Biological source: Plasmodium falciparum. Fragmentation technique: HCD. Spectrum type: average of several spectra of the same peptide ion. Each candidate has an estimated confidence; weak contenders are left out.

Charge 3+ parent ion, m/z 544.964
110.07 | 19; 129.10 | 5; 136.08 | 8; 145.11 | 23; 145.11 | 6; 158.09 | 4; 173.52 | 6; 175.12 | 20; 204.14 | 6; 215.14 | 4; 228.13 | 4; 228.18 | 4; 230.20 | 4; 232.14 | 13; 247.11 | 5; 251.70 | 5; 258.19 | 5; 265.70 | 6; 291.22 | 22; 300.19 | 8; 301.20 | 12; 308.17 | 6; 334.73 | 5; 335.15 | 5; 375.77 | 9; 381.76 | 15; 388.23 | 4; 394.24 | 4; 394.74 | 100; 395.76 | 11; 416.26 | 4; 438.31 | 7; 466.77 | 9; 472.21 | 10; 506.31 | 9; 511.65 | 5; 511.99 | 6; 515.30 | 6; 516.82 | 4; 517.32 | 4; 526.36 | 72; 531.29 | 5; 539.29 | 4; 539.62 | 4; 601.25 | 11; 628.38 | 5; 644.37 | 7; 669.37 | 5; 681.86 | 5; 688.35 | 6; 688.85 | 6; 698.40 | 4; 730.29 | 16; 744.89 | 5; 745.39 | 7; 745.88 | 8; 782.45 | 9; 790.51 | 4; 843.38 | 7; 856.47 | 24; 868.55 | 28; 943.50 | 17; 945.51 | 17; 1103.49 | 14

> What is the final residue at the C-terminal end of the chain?
R, that is, arginine.

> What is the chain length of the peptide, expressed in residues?
The peptide has 10 residues.

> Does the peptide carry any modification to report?
Modified: yes (an iTRAQ 4-plex tag on the N-terminus, an iTRAQ 4-plex tag on K2 and carbamidomethylation on C9).

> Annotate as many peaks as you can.
110.07 immonium H; 136.08 immonium Y; 145.11 whole tag; 158.09 y1-NH3; 175.12 y1; 230.20 a1; 258.19 b1; 265.70 b2 2+; 335.15 y2; 395.76 b4 2+; 472.21 y3; 516.82 b6 2+; 517.32 b6 2+ isotope; 539.29 precursor-NH3 3+; 539.62 precursor-NH3 3+ isotope; 601.25 y4; 688.35 y9 2+; 688.85 y9 2+ isotope; 730.29 y5; 790.51 b4; 843.38 y6; 1103.49 y8

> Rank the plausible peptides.
(+144.10)-LK(+144.10)PYIEEHC(+57.02)R, confident, 99%

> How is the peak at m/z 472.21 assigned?
The signal at m/z 472.21 is annotated y3: the last 3 residues (HCR), charge 1+.

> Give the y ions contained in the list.
y1, y2, y3, y4, y5, y6, y8 and y9.